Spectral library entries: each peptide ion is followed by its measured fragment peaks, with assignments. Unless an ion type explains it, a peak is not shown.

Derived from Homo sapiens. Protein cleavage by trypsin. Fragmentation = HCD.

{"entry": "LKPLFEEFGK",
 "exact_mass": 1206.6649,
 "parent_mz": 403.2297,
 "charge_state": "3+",
 "mass": [84.045, 84.081, 86.097, 102.055, 120.081, 129.102, 130.086, 147.113, 186.123, 187.108, 204.134, 225.160, 242.185, 311.244, 339.239, 351.202, 358.212, 388.151, 406.160, 462.234, 480.245, 486.308, 487.252, 539.287, 547.794, 591.277, 609.285, 756.353, 869.436, 966.483],
 "h": [11, 39, 50, 13, 70, 100, 10, 16, 7, 4, 28, 1, 2, 1, 4, 21, 3, 2, 3, 11, 9, 1, 1, 2, 3, 8, 8, 6, 4, 3],
 "ann": ["immonium E-H2O", "immonium K-NH3", "immonium L/I", "immonium E", "immonium F", "y1-H2O", "y1-NH3", "y1", "y2-H2O", "y2-NH3", "y2", "b2-NH3", "b2", "a3", "b3", "y3", "int(PLF)", "int(FEE-H2O)", "int(FEE)", "y4-H2O", "y4", "int(KPLF)", "int(PLFE)", "y9-NH3++", "y9++", "y5-H2O", "y5", "y6", "y7", "y8"]}
ID confidence: 99%